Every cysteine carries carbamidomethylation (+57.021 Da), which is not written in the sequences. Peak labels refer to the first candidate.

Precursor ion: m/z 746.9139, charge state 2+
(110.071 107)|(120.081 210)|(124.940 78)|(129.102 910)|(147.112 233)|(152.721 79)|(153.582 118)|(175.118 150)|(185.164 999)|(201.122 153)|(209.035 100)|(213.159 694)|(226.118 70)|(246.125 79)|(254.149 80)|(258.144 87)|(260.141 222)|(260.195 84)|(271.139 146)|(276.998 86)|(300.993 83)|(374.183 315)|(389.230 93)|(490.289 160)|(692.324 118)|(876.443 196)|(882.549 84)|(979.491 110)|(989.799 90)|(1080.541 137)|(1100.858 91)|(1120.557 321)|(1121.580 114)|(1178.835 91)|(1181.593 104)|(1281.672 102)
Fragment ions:
ion	m/z
imm(F)	120.081
y1-H2O	129.102
y1	147.112
a2	185.164
b2	213.159
y2-H2O	258.144
y3	389.230
y4	490.289
y8	979.491
y9	1080.541
y10	1181.593
Leading candidate: IVVTTDQFVTLEK
Estimated probability: 0.99
Modified residues: none; Molecular formula: C68H113N15O22; Explained intensity: 54%; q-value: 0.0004; Protein match: TnsA endonuclease (NITMOv2_0120, A0A0K2G6K3); Protein positions: 112-124; Neutral mass: 1491.813 Da; Residues whose order the peaks leave open: I1-V2, D6-V9, L11-E12

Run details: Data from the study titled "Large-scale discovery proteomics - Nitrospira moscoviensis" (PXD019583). Taxon: Nitrospira moscoviensis. Conditions of this sample: run type: fraction series; strain: M-1; genome: NZ_CP011801.1; material: cells; medium: NOB mineral salts medium with nitrite; setting: membrane bioreactor, steady state; extract: soluble protein fraction, high pH reversed-phase fractionated; fraction: high pH fraction 8. The digest was prepared with trypsin. Instrument | Q Exactive.